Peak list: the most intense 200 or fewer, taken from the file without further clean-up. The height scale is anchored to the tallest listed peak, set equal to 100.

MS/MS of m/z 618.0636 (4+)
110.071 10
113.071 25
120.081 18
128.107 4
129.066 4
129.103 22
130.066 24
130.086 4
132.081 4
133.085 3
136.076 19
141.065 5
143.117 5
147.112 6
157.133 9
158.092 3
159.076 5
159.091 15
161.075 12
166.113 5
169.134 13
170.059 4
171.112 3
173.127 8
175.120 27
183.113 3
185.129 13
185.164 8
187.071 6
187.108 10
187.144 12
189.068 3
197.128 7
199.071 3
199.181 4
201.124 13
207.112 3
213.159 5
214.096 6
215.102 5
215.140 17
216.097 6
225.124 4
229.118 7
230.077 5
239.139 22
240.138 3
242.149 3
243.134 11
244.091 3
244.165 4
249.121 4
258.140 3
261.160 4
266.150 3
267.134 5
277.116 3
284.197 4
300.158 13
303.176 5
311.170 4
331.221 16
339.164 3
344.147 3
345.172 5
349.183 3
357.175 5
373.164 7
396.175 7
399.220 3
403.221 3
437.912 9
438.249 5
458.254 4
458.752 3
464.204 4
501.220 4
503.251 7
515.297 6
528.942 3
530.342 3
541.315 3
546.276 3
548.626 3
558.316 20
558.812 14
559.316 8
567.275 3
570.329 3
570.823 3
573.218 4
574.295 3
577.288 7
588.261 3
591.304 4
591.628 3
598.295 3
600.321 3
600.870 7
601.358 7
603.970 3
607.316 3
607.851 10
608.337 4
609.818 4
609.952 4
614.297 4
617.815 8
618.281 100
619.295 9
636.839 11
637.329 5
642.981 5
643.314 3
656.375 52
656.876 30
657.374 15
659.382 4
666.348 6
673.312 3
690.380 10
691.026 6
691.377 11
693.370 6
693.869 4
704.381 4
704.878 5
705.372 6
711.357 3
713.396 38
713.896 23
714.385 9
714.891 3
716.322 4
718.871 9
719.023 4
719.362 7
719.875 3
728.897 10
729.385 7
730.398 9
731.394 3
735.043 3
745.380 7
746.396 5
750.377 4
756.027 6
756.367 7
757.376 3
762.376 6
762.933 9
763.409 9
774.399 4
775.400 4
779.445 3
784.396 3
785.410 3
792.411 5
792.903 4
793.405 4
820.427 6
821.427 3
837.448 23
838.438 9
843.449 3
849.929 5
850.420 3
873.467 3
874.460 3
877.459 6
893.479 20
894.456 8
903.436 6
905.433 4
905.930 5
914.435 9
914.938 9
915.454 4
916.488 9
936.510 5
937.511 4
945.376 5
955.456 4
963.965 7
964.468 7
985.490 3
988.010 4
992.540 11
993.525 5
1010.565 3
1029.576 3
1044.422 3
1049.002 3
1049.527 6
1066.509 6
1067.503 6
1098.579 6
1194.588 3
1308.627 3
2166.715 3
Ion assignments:
175.120,y1
331.221,y2
166.113,y2²⁺
458.254,y7²⁺
558.316,y9²⁺
607.851,y10²⁺
656.375,y11²⁺
437.912,y11³⁺
713.396,y12²⁺
762.933,y13²⁺
820.427,y14²⁺
877.459,y15²⁺
373.164,b2
501.220,b3
588.261,b4
716.322,b5
945.376,b7
158.092,y1-NH3
541.315,y4-H2O
1010.565,y8-H2O
1098.579,y9-NH3
704.381,y12-H2O²⁺
704.878,y12-NH3²⁺
345.172,a2
311.170,int VNP
344.147,int DLD
357.175,int QLD
159.091,immonium W
438.249,y11³⁺ iso1
458.752,y7²⁺ iso1
558.812,y9²⁺ iso1
559.316,y9²⁺ iso2
656.876,y11²⁺ iso1
657.374,y11²⁺ iso2
713.896,y12²⁺ iso1
Plausible peptides:
#1 WWQSQNDVNPVSLQLDLDRR (prob. 99%)
Mods: none
Explained intensity: 25%
Taxon: Homo sapiens

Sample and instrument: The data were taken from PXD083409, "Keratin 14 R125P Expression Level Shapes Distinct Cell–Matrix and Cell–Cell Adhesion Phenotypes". The sample is from Homo sapiens. Recorded for this sample: material: integrin adhesion complexes from keratinocytes; time: 72 h culture; extract: DTBP-crosslinked integrin adhesion complex isolation, in-gel trypsin digestion. Protease for the digest: trypsin. Source instrument: Q Exactive HF.